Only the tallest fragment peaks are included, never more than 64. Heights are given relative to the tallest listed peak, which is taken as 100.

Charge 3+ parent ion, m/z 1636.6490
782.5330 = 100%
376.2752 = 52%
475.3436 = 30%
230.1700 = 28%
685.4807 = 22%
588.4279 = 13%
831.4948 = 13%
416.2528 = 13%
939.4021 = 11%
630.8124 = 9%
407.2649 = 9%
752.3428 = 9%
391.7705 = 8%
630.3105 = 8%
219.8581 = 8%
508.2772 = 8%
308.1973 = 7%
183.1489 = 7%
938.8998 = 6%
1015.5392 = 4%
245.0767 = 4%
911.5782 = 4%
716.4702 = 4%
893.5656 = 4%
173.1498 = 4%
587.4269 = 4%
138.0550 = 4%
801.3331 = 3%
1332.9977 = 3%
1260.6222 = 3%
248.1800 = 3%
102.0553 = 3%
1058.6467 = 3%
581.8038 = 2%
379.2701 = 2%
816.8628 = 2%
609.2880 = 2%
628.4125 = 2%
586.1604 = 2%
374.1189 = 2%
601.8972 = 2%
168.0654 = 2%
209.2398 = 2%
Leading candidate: [TMT6plex]-K[TMT6plex]EDS[Phospho]DEDEDEEDEDDS[Phospho]DEDEDDEEEDEFEPPIVK[TMT6plex]
Confidence: highly likely
Monoisotopic mass: 4906.8895 Da
Explained intensity: 89%
Backbone bonds with an ion: 11 of 33
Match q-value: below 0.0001
From protein: Nucleolin (Ncl, P09405)
Location: 142-175
Taxon: Mus musculus
Annotated peaks: 102.0553 -> immonium E, 230.1700 -> cleaved tag, 245.0767 -> int ED, 308.1973 -> int PPI, 374.1189 -> int EDE, 376.2752 -> y1, 391.7705 -> y5²⁺, 407.2649 -> int PPIV, 416.2528 -> b3²⁺, 475.3436 -> y2, 508.2772 -> b5-H3PO4²⁺, 587.4269 -> b1, 588.4279 -> y3, 630.3105 -> b7-H3PO4²⁺, 630.8124 -> b7-H3PO4²⁺ 13C, 685.4807 -> y4, 716.4702 -> b2, 752.3428 -> b9-H3PO4²⁺, 782.5330 -> y5, 801.3331 -> b9²⁺, 816.8628 -> b10-H3PO4²⁺, 831.4948 -> b3, 893.5656 -> y6-H2O, 911.5782 -> y6, 938.8998 -> b12-H3PO4²⁺, 939.4021 -> b12-H3PO4²⁺ 13C, 1015.5392 -> b5-H3PO4, 1058.6467 -> y7

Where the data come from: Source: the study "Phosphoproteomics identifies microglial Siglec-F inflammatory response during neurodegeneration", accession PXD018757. The sample is from Mus musculus. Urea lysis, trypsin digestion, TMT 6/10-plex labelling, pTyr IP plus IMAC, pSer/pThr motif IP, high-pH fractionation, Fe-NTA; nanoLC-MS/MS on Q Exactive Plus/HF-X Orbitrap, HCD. Sample conditions: method: TMT labelled, phosphopeptide enrichment, LC-MS/MS. Cleaved with trypsin. Method used for fragmentation: HCD.